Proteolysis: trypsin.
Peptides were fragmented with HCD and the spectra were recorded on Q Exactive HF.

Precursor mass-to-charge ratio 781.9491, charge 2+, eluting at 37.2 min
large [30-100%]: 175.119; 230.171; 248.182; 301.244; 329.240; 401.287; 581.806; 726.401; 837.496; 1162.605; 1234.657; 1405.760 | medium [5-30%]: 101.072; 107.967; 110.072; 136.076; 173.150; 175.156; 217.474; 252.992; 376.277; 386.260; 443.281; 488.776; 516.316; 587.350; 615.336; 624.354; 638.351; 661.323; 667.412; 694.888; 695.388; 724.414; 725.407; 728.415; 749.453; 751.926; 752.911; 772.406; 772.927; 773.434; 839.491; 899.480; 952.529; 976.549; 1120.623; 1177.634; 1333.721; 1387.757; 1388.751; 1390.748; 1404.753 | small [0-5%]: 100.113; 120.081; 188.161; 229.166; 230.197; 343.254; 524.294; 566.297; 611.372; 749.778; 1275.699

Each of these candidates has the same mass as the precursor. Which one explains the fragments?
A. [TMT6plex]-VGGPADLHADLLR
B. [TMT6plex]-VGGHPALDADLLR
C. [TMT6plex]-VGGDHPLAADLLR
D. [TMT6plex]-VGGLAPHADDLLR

Answer: A
Totals of matched b and y ions: 24 for A, 19 for B, 19 for C and 16 for D.

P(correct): 0.99
Peak labels: y1 = 175.12 | y3 = 401.29 | y4 = 516.32 | y5 = 587.35 | y6 = 724.41 | y7 = 837.50 | y8 = 952.53 | y10 = 1120.62 | y11 = 1177.63 | y12 = 1234.66 | b1 = 329.24 | b2 = 386.26 | b3 = 443.28 | b5 = 611.37 | b6 = 726.40 | b7 = 839.49 | b8 = 976.55 | b8^2 = 488.78 | b9^2 = 524.29 | b10 = 1162.61 | b10^2 = 581.81 | b11 = 1275.70 | b11^2 = 638.35 | b12^2 = 694.89 | a1 = 301.24 | parent-NH3^2 = 773.43 | imm(H) = 110.07 | intact tag = 230.17 | b12^2+i = 695.39